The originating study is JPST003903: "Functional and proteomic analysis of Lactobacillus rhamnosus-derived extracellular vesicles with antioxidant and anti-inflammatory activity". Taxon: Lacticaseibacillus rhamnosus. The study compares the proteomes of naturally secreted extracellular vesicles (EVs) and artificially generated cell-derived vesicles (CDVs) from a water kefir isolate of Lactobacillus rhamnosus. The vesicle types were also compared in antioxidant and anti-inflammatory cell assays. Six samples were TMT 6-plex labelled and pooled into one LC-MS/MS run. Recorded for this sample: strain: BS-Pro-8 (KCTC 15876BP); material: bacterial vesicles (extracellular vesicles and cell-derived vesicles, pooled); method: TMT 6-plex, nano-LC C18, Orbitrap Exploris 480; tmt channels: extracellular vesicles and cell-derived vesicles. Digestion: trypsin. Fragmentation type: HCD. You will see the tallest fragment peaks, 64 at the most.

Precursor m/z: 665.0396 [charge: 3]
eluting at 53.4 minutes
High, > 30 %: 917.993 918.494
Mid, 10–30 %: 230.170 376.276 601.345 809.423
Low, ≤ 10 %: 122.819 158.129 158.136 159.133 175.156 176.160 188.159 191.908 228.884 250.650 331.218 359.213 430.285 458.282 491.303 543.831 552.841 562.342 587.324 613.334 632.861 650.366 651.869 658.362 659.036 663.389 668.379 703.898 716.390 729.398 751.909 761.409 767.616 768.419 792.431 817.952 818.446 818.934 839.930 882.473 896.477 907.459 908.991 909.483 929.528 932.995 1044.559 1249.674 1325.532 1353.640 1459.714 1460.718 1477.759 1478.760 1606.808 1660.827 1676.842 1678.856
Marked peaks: intact tag (230.170) | a1+ (331.218) | b1+ (359.213) | y1+ (376.276) | a2+ (430.285) | b2+ (458.282) | y2+ (491.303) | b6++ (543.831) | y3+ (562.342) | b3+ (587.324) | b7++ (601.345) | y7++ (632.861) | b4+ (658.362) | precursor-H2O+++ (659.036) | y4+ (663.389) | y8++ (668.379) | y9++ (703.898) | b9++ (716.390) | b5+ (729.398) | b10++ (751.909) | y10++ (768.419) | y5+ (792.431) | b11++ (809.423) | y11++ (817.952) | y6+ (907.459)
Top hit: [TMT6plex]-EVEAAK[TMT6plex]DETADK[TMT6plex]
Reliability: very strong
Elemental formula: C77[13C]12H148N17[15N]3O30 | Calculated mass: 1992.0984 Da | Bonds covered: 11 of 11 | Source protein: Trigger factor (tig, A0AAP8LX14) | Protein positions: 426-437 | Organism: Lacticaseibacillus rhamnosus | Observed mass: 1992.097 Da | Residues the ladder does not order: none